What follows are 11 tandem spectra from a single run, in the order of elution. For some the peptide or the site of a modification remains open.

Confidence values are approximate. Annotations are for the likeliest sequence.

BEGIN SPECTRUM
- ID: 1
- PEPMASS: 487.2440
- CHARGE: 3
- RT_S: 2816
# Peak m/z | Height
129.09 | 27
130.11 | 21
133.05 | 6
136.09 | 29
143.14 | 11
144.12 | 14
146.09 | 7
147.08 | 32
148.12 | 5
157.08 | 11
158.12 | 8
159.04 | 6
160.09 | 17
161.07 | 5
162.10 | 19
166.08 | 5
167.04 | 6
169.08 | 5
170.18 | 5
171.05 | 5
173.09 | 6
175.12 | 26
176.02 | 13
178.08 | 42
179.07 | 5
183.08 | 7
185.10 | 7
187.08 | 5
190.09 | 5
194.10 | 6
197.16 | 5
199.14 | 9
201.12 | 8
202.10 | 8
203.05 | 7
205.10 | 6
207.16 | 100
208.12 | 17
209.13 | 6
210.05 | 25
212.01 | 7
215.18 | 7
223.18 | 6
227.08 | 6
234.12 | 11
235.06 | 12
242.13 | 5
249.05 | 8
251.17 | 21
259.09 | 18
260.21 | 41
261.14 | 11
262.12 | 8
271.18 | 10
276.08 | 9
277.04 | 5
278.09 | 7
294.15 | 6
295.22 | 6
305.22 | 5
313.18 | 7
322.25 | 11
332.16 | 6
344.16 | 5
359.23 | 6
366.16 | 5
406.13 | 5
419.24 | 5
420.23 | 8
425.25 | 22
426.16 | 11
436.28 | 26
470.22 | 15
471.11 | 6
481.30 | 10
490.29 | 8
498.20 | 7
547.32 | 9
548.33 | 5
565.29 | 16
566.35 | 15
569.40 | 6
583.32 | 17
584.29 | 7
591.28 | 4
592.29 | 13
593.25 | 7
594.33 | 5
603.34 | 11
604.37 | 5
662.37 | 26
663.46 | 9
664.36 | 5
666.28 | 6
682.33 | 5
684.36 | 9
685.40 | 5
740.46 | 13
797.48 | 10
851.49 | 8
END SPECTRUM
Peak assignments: 147.08 [y1] | 260.21 [y2] | 490.29 [y4] | 603.34 [y5] | 740.46 [y6] | 235.06 [b2] | 322.25 [b3] | 436.28 [b4] | 592.29 [b6] | 129.09 [y1-H2O] | 420.23 [b8-H2O++] | 207.16 [a2] | 294.15 [a3] | 481.30 [p-H2O+++]
Possible peptides: {"SFSNGVQHLDDLK": "high, 99%"}

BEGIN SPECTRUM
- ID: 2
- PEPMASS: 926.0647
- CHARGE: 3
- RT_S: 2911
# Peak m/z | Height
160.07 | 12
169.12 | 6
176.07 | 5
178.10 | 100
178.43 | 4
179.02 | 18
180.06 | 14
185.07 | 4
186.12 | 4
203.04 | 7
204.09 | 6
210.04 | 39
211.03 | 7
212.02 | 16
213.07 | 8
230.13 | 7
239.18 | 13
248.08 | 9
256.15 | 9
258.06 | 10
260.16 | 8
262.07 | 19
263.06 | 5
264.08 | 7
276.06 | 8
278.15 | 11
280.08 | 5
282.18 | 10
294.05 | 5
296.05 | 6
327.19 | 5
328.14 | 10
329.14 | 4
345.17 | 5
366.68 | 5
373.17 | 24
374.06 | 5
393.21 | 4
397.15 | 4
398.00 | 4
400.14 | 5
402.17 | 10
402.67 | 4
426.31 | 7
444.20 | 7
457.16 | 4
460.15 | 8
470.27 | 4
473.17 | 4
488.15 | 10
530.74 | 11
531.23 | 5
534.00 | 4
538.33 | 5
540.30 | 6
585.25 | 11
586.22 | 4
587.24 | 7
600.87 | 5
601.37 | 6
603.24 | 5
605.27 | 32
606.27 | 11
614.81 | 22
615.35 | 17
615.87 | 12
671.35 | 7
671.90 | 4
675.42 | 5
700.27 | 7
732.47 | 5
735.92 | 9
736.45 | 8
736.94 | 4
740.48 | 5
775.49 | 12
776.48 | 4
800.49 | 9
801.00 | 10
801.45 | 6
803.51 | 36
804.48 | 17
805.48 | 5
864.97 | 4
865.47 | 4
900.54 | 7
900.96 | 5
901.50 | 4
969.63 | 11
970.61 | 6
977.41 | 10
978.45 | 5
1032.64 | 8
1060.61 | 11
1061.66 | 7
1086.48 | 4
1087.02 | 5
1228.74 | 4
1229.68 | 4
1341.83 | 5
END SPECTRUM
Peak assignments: 278.15 [y2] | 393.21 [y3] | 605.27 [y5] | 977.41 [y8] | 256.15 [b2] | 538.33 [b5] | 675.42 [b6] | 732.47 [b7] | 803.51 [b8] | 402.17 [b8++] | 1060.61 [b10] | 530.74 [b10++] | 1228.74 [b12] | 614.81 [b12++] | 1341.83 [b13] | 671.35 [b13++] | 735.92 [b14++] | 800.49 [b15++] | 864.97 [b16++] | 260.16 [y2-H2O] | 587.24 [y5-H2O] | 239.18 [b2-NH3] | 775.49 [a8] | 1032.64 [a10] | 606.27 [y5 isotope] | 804.48 [b8 isotope] | 978.45 [y8 isotope] | 1061.66 [b10 isotope]
Possible peptides: {"VRPANHGAPC[+57.0215]PALEEEAPC[+57.0215]DPDN[+0.9840]C[+57.0215]V": "fairly high, 95%"}

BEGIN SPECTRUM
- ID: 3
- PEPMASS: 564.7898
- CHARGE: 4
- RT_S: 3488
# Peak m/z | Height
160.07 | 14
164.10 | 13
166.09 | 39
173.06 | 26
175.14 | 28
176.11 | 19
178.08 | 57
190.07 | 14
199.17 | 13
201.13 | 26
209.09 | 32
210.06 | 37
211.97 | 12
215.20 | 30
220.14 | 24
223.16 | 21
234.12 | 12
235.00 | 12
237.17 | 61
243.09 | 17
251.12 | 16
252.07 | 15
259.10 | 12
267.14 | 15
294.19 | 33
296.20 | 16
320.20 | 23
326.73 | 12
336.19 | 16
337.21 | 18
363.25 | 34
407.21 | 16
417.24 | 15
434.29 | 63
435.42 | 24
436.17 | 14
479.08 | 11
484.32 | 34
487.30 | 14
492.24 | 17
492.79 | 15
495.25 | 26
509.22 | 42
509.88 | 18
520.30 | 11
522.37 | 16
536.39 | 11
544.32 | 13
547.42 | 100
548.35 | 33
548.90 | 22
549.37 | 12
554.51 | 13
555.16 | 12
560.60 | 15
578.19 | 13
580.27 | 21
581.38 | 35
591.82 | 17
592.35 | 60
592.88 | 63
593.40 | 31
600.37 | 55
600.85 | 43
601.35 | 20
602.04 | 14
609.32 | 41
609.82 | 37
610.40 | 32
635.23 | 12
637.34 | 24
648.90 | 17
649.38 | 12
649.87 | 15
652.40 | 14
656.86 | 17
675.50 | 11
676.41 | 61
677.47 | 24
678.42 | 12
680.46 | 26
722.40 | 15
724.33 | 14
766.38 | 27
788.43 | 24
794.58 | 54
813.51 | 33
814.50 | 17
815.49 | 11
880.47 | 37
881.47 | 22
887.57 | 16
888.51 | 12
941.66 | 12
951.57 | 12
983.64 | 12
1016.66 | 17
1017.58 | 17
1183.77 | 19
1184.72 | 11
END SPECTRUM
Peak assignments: nothing assigned
Possible peptides: unknown

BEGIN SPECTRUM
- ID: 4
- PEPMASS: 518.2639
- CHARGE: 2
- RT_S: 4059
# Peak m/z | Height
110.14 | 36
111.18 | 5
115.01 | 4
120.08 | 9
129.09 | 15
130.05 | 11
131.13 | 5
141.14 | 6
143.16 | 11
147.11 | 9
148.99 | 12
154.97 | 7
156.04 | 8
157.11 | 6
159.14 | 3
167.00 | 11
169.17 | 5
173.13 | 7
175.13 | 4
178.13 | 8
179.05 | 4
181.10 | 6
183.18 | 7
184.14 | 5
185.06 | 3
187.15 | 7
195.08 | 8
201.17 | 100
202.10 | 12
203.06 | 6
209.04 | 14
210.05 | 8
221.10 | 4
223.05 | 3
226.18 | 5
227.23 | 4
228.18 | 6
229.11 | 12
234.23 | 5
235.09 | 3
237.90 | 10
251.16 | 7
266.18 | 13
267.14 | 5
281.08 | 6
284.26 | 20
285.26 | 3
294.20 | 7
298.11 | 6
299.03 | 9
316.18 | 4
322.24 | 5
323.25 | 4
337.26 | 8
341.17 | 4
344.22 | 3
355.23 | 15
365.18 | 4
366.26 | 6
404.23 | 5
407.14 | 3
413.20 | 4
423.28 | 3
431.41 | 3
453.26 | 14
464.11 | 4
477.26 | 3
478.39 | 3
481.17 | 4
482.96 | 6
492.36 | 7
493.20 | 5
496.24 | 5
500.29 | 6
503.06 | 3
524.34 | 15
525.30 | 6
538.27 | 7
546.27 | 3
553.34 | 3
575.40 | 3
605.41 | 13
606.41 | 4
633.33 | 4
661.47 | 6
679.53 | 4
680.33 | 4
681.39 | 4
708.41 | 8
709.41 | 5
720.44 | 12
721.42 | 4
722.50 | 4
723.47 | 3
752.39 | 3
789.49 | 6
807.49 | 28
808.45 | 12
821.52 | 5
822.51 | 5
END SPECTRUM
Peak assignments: 147.11 [y1] | 284.26 [y2] | 355.23 [y3] | 492.36 [y4] | 605.41 [y5] | 720.44 [y6] | 807.49 [y7] | 229.11 [b2] | 316.18 [b3] | 681.39 [b6] | 752.39 [b7] | 129.09 [y1-H2O] | 266.18 [y2-H2O] | 337.26 [y3-H2O] | 789.49 [y7-H2O] | 298.11 [b3-H2O] | 413.20 [b4-H2O] | 201.17 [a2] | 110.14 [immonium H] | 606.41 [y5 isotope] | 721.42 [y6 isotope] | 808.45 [y7 isotope]
Possible peptides: {"DLSDLHAHK": "high, 99%"}

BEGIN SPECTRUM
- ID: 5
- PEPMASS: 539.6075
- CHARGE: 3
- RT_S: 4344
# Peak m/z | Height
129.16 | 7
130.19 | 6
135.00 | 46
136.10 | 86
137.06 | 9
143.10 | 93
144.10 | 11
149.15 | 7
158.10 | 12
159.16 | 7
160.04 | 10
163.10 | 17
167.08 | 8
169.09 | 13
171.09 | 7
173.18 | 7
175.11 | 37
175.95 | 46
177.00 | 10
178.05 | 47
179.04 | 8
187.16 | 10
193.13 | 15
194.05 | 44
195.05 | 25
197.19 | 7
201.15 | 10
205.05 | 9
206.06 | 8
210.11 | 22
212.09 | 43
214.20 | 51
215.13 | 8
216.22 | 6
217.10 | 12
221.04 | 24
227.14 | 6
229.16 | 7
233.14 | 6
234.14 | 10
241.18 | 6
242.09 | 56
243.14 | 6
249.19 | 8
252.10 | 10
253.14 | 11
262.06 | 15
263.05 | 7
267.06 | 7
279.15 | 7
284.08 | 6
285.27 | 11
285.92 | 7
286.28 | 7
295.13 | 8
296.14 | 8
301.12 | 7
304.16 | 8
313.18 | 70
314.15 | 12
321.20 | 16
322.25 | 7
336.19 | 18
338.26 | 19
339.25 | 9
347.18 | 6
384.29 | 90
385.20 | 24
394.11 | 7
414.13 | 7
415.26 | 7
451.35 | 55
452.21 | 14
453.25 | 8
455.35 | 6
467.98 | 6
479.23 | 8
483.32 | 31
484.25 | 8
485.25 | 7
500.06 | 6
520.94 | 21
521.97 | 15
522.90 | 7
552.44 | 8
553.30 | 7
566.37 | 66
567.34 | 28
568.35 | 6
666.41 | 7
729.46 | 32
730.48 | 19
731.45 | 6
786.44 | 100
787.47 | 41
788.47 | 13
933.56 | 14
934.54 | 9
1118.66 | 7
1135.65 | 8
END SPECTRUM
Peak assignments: 175.11 [y1] | 338.26 [y2] | 451.35 [y3] | 566.37 [y4] | 729.46 [y5] | 786.44 [y6] | 933.56 [y7] | 171.09 [b1] | 242.09 [b2] | 313.18 [b3] | 384.29 [b4] | 483.32 [b5] | 158.10 [y1-NH3] | 321.20 [y2-NH3] | 295.13 [b3-H2O] | 552.44 [b6-H2O] | 666.41 [b7-H2O] | 143.10 [a1] | 214.20 [a2] | 285.27 [a3] | 455.35 [a5] | 136.10 [immonium Y] | 385.20 [b4 isotope] | 452.21 [y3 isotope] | 484.25 [b5 isotope] | 567.34 [y4 isotope] | 730.48 [y5 isotope] | 787.47 [y6 isotope] | 934.54 [y7 isotope]
Possible peptides: {"[+57.0215]-LAAAVSNFGYDLYR": "fairly high, 85%"}

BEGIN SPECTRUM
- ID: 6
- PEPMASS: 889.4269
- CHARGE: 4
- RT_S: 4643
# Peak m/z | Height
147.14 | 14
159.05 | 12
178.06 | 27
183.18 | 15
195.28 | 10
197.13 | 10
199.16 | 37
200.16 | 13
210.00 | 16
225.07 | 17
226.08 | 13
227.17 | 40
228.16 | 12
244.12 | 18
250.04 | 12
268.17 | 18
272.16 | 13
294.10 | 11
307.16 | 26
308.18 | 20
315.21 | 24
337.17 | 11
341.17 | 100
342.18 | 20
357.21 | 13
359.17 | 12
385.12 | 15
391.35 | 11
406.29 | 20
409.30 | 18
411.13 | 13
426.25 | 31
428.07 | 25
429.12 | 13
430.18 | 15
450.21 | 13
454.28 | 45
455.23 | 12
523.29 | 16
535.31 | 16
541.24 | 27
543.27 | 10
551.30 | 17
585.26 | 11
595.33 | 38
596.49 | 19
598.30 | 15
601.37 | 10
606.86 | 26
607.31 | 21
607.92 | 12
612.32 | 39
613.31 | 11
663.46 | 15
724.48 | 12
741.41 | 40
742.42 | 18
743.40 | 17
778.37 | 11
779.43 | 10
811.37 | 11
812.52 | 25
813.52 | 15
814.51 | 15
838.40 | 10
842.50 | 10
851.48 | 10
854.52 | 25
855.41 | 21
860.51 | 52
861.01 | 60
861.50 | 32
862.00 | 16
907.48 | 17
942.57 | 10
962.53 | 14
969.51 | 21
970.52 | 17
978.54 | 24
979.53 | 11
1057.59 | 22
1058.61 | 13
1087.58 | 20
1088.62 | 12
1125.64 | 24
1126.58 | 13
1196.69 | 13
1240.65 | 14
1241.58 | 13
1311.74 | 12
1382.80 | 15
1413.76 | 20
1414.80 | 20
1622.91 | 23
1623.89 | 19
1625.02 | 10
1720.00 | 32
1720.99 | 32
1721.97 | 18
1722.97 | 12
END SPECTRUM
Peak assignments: nothing assigned
Possible peptides: no confident match

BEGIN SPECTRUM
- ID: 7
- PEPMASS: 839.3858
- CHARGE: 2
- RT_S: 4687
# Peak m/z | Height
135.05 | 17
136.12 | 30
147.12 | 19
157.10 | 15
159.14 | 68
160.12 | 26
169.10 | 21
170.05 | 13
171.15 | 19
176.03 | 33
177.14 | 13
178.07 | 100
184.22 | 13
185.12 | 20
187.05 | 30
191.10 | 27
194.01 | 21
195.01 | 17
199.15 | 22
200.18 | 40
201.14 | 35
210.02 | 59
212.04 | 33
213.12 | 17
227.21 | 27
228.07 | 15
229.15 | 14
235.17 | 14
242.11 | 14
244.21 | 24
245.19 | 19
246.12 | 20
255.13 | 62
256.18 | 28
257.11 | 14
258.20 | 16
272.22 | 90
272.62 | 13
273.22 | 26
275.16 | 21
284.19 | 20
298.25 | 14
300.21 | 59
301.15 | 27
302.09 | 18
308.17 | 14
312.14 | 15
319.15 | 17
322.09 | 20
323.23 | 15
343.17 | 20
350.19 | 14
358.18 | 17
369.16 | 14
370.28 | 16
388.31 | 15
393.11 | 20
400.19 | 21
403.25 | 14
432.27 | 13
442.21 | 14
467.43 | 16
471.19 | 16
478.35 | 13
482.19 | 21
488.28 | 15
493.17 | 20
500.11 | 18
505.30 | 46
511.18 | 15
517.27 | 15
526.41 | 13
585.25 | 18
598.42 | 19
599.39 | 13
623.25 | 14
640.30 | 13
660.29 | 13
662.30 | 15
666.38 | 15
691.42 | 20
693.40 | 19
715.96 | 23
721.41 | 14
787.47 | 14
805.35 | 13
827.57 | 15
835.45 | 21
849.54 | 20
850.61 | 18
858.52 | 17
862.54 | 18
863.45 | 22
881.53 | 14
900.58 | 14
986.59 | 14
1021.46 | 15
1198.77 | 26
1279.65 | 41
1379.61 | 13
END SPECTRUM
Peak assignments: 147.12 [y1] | 319.15 [y3] | 505.30 [y4] | 721.41 [y6] | 835.45 [y7] | 1021.46 [y8] | 1279.65 [y11] | 300.21 [b2] | 244.21 [y2-H2O] | 488.28 [y4-NH3] | 272.22 [a2] | 640.30 [b6-NH3 or y11++]
Possible peptides: {"WLVGNSWNTDWGDK": "high, 99%"}

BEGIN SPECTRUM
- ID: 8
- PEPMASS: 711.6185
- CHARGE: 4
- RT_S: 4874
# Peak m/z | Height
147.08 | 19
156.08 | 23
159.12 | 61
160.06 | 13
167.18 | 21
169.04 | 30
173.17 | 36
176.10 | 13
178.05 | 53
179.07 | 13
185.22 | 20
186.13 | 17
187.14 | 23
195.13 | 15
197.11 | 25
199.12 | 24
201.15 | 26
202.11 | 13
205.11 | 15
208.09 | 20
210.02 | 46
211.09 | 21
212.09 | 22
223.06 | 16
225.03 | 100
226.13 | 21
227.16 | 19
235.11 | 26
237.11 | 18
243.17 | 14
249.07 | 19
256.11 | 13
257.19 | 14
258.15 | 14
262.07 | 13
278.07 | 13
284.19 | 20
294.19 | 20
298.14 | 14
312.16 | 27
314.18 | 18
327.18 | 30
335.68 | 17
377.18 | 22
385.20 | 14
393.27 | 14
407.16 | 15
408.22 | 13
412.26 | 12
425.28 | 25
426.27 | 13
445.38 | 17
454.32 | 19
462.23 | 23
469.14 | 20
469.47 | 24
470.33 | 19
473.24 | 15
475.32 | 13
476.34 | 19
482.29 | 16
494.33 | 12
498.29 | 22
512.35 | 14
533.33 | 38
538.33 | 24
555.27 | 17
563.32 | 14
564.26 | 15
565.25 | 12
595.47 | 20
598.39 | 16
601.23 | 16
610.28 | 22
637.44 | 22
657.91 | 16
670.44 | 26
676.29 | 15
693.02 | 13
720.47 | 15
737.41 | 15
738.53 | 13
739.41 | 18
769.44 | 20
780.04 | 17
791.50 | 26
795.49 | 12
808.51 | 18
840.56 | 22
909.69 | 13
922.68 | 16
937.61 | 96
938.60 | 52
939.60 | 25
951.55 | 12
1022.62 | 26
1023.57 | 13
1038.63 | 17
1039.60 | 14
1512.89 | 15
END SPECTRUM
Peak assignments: 147.08 [y1] | 262.07 [y2] | 462.23 [y4] | 533.33 [y5] | 670.44 [y6] | 335.68 [y6++] | 769.44 [y7] | 385.20 [y7++] | 840.56 [y8] | 937.61 [y9] | 469.47 [y9++] | 1038.63 [y10] | 225.03 [b2] | 312.16 [b3] | 425.28 [b4] | 538.33 [b5] | 637.44 [b6] | 294.19 [b3-H2O] | 720.47 [b7-H2O] | 197.11 [a2] | 284.19 [a3] | 938.60 [y9 isotope] | 1039.60 [y10 isotope]
Possible peptides: {"SHSLLVTLAC[+57.0215]HLPNDFTPAVHASLDK": "high, 99%"}

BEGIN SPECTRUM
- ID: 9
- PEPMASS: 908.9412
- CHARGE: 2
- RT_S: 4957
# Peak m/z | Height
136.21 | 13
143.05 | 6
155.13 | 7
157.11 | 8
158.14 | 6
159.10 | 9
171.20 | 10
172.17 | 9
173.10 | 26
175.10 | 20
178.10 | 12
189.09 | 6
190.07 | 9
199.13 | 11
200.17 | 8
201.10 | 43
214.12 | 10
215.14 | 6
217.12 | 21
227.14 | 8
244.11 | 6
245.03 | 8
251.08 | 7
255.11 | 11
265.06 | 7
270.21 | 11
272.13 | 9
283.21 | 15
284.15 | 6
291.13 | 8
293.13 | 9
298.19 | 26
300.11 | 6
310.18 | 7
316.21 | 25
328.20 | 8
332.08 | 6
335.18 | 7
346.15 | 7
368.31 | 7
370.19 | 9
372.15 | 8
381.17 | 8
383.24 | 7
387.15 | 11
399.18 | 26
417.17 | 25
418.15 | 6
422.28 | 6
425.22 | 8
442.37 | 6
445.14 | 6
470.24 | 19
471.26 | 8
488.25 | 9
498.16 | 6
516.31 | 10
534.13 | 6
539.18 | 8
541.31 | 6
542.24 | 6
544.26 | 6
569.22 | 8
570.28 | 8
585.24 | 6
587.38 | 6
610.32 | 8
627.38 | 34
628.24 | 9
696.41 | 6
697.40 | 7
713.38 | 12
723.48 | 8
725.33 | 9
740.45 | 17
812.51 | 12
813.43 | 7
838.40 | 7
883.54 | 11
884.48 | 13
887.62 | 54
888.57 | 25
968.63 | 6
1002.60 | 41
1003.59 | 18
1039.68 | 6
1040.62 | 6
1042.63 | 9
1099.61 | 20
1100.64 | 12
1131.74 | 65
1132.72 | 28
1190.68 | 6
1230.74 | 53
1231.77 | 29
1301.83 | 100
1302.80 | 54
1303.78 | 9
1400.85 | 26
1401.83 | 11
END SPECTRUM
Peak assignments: 175.10 [y1] | 442.37 [y4] | 627.38 [y6] | 740.45 [y7] | 887.62 [y8] | 1002.60 [y9] | 1131.74 [y10] | 1230.74 [y11] | 1301.83 [y12] | 1400.85 [y13] | 201.10 [b2] | 316.21 [b3] | 417.17 [b4] | 516.31 [b5] | 587.38 [b6] | 1190.68 [b11] | 157.11 [y1-H2O] | 270.21 [y2-H2O] | 328.20 [y3-NH3] | 425.22 [y4-NH3] | 610.32 [y6-NH3] | 723.48 [y7-NH3] | 298.19 [b3-H2O] | 399.18 [b4-H2O] | 569.22 [b6-H2O] | 173.10 [a2] | 488.25 [a5] | 418.15 [b4 isotope] | 628.24 [y6 isotope] | 888.57 [y8 isotope] | 1003.59 [y9 isotope] | 1132.72 [y10 isotope] | 1231.77 [y11 isotope] | 1302.80 [y12 isotope] | 1401.83 [y13 isotope]
Possible peptides: {"AEDTVAVEDFLGQN[-17.0265]GLR": "low, 60%"}

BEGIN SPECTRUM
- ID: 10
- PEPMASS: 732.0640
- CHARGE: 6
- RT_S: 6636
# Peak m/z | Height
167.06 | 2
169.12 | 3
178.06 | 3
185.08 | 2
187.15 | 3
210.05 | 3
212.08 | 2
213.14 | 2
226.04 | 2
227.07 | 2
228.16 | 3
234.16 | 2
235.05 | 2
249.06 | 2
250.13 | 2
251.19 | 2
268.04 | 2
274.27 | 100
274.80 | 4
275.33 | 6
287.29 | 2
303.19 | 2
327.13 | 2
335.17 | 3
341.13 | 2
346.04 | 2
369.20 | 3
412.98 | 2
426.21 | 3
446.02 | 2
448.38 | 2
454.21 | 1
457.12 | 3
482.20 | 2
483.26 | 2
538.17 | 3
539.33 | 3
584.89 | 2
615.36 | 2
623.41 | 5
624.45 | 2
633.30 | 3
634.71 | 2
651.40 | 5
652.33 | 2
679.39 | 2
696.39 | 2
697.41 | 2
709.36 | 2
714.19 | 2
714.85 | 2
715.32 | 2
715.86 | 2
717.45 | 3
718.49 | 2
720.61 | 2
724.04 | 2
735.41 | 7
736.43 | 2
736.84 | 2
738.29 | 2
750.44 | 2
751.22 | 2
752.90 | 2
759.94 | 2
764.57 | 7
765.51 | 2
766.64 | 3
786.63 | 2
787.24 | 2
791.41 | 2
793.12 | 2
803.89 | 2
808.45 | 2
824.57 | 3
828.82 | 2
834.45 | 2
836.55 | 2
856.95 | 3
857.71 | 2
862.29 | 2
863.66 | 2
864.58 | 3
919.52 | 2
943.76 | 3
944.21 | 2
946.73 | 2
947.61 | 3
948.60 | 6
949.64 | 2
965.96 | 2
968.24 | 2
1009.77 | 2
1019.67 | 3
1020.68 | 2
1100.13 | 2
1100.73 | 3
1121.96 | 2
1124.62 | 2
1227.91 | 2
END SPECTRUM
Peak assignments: nothing assigned
Possible peptides: not identified

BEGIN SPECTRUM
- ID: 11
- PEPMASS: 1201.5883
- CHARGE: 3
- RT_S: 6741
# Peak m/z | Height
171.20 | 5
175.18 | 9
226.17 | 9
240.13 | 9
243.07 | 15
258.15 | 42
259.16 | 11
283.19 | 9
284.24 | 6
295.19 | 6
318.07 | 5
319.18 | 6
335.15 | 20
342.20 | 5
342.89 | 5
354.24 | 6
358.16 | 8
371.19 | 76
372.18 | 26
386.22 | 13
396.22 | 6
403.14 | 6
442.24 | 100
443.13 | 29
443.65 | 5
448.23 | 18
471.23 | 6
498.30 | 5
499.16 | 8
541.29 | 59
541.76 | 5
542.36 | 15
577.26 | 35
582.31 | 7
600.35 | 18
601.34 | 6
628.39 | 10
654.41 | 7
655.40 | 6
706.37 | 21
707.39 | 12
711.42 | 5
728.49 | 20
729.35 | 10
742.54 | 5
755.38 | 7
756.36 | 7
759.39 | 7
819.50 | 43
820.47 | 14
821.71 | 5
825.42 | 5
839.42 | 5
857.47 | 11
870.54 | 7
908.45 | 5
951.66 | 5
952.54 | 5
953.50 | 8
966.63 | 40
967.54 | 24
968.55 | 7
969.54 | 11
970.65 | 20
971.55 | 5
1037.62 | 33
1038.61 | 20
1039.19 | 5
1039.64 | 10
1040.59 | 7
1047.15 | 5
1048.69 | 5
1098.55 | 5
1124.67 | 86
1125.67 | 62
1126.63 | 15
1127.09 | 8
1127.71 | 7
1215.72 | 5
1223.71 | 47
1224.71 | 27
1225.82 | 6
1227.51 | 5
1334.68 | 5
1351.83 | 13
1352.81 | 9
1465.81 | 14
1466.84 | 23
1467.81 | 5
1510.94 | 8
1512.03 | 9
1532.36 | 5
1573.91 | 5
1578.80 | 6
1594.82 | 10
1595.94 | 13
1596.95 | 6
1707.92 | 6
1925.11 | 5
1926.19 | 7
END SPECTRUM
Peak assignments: 175.18 [y1] | 335.15 [y2] | 448.23 [y3] | 577.26 [y4] | 706.37 [y5] | 819.50 [y6] | 966.63 [y7] | 1037.62 [y8] | 1124.67 [y9] | 1223.71 [y10] | 1351.83 [y11] | 1465.81 [y12] | 1594.82 [y13] | 1707.92 [y14] | 1047.15 [y18++] | 258.15 [b2] | 371.19 [b3] | 442.24 [b4] | 541.29 [b5] | 654.41 [b6] | 1510.94 [b14] | 318.07 [y2-NH3] | 1334.68 [y11-NH3] | 240.13 [b2-H2O] | 372.18 [b3 isotope] | 443.13 [b4 isotope] | 707.39 [y5 isotope] | 820.47 [y6 isotope] | 967.54 [y7 isotope] | 1038.61 [y8 isotope] | 1125.67 [y9 isotope] | 1224.71 [y10 isotope] | 1352.81 [y11 isotope] | 1512.03 [b14 isotope]
Possible peptides: {"[+43.0058]-DVLAVIEKPTGSEQPAGC[+57.0215]LENQVSAFLEEIC[+57.0215]R": "fairly high, 85%"}

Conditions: enzyme=trypsin. Fragmentation used: HCD. Fragment masses are of low resolution, good to about 0.5 m/z.